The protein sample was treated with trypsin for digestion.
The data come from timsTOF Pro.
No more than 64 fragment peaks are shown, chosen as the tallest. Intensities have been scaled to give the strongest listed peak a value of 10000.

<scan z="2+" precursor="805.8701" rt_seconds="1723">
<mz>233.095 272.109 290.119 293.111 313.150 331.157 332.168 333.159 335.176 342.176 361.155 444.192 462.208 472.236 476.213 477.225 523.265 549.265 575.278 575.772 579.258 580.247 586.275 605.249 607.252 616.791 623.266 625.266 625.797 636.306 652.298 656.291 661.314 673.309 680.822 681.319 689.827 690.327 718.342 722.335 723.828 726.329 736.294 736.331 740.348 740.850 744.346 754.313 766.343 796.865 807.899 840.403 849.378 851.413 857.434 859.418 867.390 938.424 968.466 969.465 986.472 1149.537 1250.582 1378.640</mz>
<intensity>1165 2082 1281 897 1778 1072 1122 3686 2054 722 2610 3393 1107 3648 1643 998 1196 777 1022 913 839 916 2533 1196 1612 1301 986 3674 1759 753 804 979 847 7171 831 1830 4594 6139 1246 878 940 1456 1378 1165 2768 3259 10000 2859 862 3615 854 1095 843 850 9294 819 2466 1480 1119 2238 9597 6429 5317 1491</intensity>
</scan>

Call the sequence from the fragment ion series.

The 2+ precursor at m/z 805.8701 corresponds to a neutral mass of 1609.726 Da.

Take water plus a proton (19.018) as the start and read the y series from the C-terminus:
y ion 335.176: +316.158 = a stretch of undetermined residues
y ion 472.236: +137.060 = H
y ion 586.275: +114.039 = N
y ion 673.309: +87.034 = S
y ion 744.346: +71.037 = A
y ion 857.434: +113.088 = L/I
y ion 986.472: +129.038 = E
y ion 1149.537: +163.065 = Y
y ion 1250.582: +101.045 = T
y ion 1378.640: +128.058 = a gap that fits Q, or A + G (order open)
Last y -> MH+ (whole peptide): 232.09 = a gap that fits M + T (order open)

b series | from N-terminus | start H+ (1.007):
b2 233.095: +232.088 = a gap that fits M + T (order open)
b3 290.119: +57.024 = G
b4 361.155: +71.036 = A
b5 462.208: +101.053 = T
b6 625.266: +163.058 = Y
b7 754.313: +129.047 = E
b8 867.390: +113.077 = L/I
b9 938.424: +71.034 = A

Partial sequence: [232.088]GATYELASNH[316.158]. Each L may be isoleucine.

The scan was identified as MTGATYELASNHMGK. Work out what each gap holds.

MT accounts for the 232.088 gap (calc. 232.088).
MGK accounts for the 316.158 gap (calc. 316.157).
Total: 1609.723 Da calculated, 1609.726 Da from the precursor.

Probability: 99%
Annotated peaks:
m/z 744.346: y7
m/z 986.472: y9
m/z 857.434: y8
m/z 673.309: y6
m/z 1149.537: y10
m/z 690.327: y13++ iso1
m/z 1250.582: y11
m/z 689.827: y13++
m/z 333.159: a4
m/z 625.266: b6
m/z 472.236: y4
m/z 796.865: p-H2O++
m/z 444.192: b5-H2O
m/z 740.850: y14++ iso1
m/z 754.313: b7
m/z 740.348: y14++
m/z 361.155: b4
m/z 586.275: y5
m/z 867.390: b8
m/z 272.109: b3-H2O
m/z 335.176: y3
m/z 681.319: y13-NH3++
m/z 625.797: y11++
m/z 607.252: b6-H2O
m/z 1378.640: y13
m/z 938.424: b9
m/z 726.329: y7-H2O
m/z 736.294: b7-H2O
m/z 616.791: y11-H2O++
m/z 290.119: b3
m/z 233.095: b2
m/z 968.466: y9-H2O
m/z 462.208: b5
m/z 840.403: y8-NH3
m/z 575.278: y10++
m/z 656.291: y6-NH3
m/z 293.111: internal YE
m/z 661.314: y12++
m/z 849.378: b8-H2O
m/z 680.822: y13-H2O++